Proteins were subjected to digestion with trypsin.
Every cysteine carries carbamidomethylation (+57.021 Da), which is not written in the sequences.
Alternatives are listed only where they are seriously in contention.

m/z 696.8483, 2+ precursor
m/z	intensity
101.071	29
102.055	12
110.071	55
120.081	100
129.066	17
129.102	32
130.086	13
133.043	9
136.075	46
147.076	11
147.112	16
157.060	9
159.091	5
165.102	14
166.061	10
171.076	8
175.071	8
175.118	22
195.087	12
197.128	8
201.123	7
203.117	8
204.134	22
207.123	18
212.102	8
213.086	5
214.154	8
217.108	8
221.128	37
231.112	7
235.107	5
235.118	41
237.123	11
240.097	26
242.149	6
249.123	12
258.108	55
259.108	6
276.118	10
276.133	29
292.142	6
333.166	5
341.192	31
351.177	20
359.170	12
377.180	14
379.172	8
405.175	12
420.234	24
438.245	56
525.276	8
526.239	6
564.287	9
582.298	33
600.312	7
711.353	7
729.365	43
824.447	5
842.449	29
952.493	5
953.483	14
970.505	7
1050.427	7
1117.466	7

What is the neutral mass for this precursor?
1391.682 Da, obtained as 2 × (m/z − 1.00728).

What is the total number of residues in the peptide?
The peptide is 13 residues long.

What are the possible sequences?
SSTFQLFGSPHGK (almost certain, 99%)

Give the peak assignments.
120.08 [imm(F)] | 438.25 [y4] | 258.11 [b3-H2O] | 110.07 [imm(H)] | 729.37 [y7] | 235.12 [int(PH)] | 221.13 [int(TF-CO)] | 582.30 [y6] | 129.10 [y1-H2O] | 341.19 [y3] | 842.45 [y8] | 276.13 [int(FQ)] | 101.07 [imm(Q)] | 420.23 [y4-H2O] | 204.13 [y2] | 207.12 [int(PH-CO)] | 147.11 [y1] | 953.48 [y9-NH3] | 377.18 [int(TFQ)] | 130.09 [y1-NH3] | 249.12 [int(TF)] | 359.17 [int(TFQ-H2O)] | 405.18 [b4-H2O] | 195.09 [int(HG)] | 147.08 [a2] | 276.12 [b3] | 564.29 [y6-H2O] | 157.06 [b2-H2O] | 175.07 [b2] | 379.17 [int(GSPH)] | 214.15 [int(QL-CO)] | 525.28 [y5] | 970.51 [y9] | 711.35 [y7-H2O] | 231.11 [int(TF-H2O)] | 242.15 [int(QL)] | 292.14 [int(PHG)] | 952.49 [y9-H2O]

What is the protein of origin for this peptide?
Inhibitor of carbonic anhydrase (Inhca, A0ABK0LXQ3), residues 406 to 418; number of other genes with the same peptide: 2.

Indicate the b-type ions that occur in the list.
b2 and b3.

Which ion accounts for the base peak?
Assignment for m/z 120.081: imm(F), i.e. the immonium ion of phenylalanine.

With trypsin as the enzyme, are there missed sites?
The peptide contains none.